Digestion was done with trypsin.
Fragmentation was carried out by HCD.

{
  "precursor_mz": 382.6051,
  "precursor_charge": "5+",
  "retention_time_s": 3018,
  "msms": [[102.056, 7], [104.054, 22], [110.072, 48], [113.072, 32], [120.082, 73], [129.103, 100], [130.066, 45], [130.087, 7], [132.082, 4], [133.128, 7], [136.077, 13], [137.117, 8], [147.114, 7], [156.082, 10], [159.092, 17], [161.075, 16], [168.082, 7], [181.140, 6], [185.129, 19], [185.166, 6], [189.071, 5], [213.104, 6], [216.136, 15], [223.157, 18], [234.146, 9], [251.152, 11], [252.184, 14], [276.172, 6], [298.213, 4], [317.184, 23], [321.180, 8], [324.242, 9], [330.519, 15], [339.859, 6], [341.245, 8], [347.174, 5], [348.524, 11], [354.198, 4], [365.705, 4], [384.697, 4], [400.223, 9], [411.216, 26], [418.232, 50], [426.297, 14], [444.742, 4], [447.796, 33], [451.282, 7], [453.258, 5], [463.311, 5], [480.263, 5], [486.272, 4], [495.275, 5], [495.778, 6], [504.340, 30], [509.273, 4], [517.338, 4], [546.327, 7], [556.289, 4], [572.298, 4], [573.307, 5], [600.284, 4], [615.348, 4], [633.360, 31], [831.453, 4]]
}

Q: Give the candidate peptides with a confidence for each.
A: FKGFLHTWAGMSKPSSK [high, 99%]

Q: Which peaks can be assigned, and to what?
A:
mz,ion
104.05,immonium M
110.07,immonium H
120.08,immonium F
129.10,y1-H2O+
130.09,y1-NH3+
147.11,y1+
159.09,immonium W
161.08,int. GM-CO
189.07,int. GM
216.14,y2-H2O+
223.16,int. LH-CO
234.15,y2+
251.15,int. LH
276.17,b2+
317.18,y6++
321.18,y3+
347.17,int. MSK
365.71,b6++
400.22,y4-H2O+
411.22,y8++
418.23,y4+
480.26,b4+
509.27,b8++
546.33,y5+
573.31,b10++
615.35,y6-H2O+
633.36,y6+
831.45,b7+

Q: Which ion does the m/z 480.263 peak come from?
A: The identity of the m/z 480.263 peak is b4+: the first 4 residues (FKGF), charge 1+.

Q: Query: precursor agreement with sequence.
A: Calculated m/z: 382.6016; error: +9.1 ppm.

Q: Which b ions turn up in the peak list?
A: b2, b4, b6, b7, b8 and b10.